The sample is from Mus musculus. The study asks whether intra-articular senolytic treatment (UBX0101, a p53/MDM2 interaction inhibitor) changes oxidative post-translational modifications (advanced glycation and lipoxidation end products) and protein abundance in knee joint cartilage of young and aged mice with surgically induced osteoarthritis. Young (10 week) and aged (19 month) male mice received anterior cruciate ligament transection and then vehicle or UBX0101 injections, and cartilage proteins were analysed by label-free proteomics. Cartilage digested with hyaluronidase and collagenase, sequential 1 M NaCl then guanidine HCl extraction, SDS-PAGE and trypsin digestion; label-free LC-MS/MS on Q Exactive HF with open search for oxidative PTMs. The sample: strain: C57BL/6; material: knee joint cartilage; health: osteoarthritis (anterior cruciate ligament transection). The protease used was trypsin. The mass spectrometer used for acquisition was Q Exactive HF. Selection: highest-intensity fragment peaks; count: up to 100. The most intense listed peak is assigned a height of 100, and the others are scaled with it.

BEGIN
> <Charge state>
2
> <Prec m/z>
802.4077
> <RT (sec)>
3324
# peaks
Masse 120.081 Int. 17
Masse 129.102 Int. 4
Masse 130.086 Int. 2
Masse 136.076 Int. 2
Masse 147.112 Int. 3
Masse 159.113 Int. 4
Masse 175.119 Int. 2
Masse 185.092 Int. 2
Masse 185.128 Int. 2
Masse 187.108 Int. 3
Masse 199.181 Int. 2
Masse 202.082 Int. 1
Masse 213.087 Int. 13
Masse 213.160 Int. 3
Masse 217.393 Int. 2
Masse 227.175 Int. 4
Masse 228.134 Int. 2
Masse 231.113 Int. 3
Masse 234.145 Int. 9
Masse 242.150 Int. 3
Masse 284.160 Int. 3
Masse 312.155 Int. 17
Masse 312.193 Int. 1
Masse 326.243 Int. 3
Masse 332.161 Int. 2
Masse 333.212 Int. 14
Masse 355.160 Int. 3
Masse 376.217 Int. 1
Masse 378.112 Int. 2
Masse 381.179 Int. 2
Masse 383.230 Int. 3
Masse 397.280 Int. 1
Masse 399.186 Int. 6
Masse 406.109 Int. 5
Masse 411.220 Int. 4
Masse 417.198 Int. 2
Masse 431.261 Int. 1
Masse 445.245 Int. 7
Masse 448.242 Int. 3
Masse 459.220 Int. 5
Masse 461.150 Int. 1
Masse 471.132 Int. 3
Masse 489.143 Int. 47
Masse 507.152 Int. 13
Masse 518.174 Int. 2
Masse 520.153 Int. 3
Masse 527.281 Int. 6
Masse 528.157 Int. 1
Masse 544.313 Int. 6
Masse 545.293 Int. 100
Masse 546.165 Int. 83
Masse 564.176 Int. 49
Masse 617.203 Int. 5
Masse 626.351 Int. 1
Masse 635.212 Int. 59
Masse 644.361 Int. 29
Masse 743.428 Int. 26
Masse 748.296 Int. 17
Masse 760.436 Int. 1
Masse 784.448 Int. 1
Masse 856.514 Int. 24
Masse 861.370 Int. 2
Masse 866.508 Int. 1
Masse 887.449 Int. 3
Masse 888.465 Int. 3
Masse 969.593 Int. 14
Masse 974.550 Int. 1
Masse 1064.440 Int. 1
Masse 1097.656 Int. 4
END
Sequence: C(pyrocam)DFTGALIVVPDVSK (0.70)
Fragment ions: 120.081 is Imm-F, 129.102 is y1-18, 130.086 is y1-17, 147.112 is y1, 159.113 is VS-28 internal, 185.092 is PD-28 internal, 185.128 is AL internal, 187.108 is VS internal, 199.181 is LI-28 internal, 213.087 is PD internal, 213.160 is IV internal, 227.175 is LI internal, 234.145 is y2, 242.150 is GAL internal, 312.155 is VPD internal, 326.243 is LIV internal, 333.212 is y3, 378.112 is a3, 397.280 is ALIV internal, 399.186 is PDVS internal, 406.109 is b3, 448.242 is y4, 489.143 is b4-18, 507.152 is b4, 527.281 is y5-18, 545.293 is y5, 546.165 is b5-18, 564.176 is b5, 617.203 is b6-18, 626.351 is y6-18, 635.212 is b6, 644.361 is y6, 743.428 is y7, 748.296 is b7, 856.514 is y8, 969.593 is y9, 1097.656 is y11